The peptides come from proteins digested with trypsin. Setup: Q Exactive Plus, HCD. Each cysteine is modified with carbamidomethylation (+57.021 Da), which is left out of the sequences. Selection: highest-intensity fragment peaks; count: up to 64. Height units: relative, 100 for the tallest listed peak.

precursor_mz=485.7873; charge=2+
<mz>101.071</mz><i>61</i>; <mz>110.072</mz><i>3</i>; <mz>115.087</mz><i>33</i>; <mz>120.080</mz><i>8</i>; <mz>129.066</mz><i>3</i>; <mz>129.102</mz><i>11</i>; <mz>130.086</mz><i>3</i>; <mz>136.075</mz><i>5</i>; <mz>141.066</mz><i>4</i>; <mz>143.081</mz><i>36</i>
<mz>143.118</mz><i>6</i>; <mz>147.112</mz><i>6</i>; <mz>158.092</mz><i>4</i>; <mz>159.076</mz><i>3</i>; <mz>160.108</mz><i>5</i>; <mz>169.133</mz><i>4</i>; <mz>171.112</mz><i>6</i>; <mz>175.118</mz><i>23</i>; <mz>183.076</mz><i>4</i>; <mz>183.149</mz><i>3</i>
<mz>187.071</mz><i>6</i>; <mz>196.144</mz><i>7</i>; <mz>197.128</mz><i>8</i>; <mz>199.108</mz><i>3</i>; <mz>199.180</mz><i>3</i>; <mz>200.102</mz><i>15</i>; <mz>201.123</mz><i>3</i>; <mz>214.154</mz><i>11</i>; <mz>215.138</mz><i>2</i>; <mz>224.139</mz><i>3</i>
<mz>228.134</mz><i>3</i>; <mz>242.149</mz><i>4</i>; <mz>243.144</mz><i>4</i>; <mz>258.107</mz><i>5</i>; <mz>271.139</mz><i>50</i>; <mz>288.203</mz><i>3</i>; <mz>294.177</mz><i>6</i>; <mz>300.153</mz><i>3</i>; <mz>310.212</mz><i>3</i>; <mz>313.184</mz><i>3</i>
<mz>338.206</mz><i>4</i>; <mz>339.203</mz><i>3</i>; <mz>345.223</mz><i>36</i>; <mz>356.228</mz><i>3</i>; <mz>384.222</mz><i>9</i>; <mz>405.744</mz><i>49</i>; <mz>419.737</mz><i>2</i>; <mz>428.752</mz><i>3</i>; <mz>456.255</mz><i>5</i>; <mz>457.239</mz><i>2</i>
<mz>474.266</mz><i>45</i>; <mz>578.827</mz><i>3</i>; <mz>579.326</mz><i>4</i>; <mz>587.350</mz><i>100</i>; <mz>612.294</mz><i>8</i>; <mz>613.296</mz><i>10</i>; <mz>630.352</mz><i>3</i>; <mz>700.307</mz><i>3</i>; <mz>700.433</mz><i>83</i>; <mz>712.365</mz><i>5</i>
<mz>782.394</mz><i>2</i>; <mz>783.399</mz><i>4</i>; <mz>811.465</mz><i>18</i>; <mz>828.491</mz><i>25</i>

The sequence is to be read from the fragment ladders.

A precursor at m/z 485.7873 with charge 2+ means a neutral mass of 969.560 Da.

y ladder, starting at 19.018 for water plus a proton, read from the C-terminus:
y1 175.118: +156.100 = R
y2 288.203: +113.085 = L/I
y3 345.223: +57.020 = G
y4 474.266: +129.043 = E
y5 587.350: +113.084 = L/I
y6 700.433: +113.083 = L/I
y7 828.491: +128.058 = Q
From the last y ion up to MH+: 142.08 = a gap consistent with A + A

The b ladder begins at 1.007 (a proton) and is read from the N-terminus:
b2 143.081: +142.074 = a gap consistent with A + A
b3 271.139: +128.058 = Q
b4 384.222: +113.083 = L/I

These singly charged ions give only part of the sequence: (142.074 Da)QLLEGLR. Leu and Ile weigh the same, so both are written L.

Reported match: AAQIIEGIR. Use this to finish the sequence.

Gap 142.074 -> AA (142.074)
The peptide's calculated mass is 969.561 Da.

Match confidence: 99%
Ion assignments: y5 (587.350) | y6 (700.433) | Q immonium (101.071) | b3 (271.139) | y7-H2O++ (405.744) | y4 (474.266) | y3 (345.223) | b2 (143.081) | a2 (115.087) | y7 (828.491) | y1 (175.118) | y7-NH3 (811.465) | int(AQ) (200.102) | int(QI-CO) (214.154) | b4 (384.222) | int(GI-CO) (143.118) | y5++ (294.177) | int(GI) (171.112) | int(EG) (187.071) | y4-H2O (456.255) | int(QI) (242.149) | y1-NH3 (158.092) | a3 (243.144) | int(AQI) (313.184) | int(IEG) (300.153) | a4 (356.228) | int(EG-CO) (159.076) | y2 (288.203) | y4-NH3 (457.239)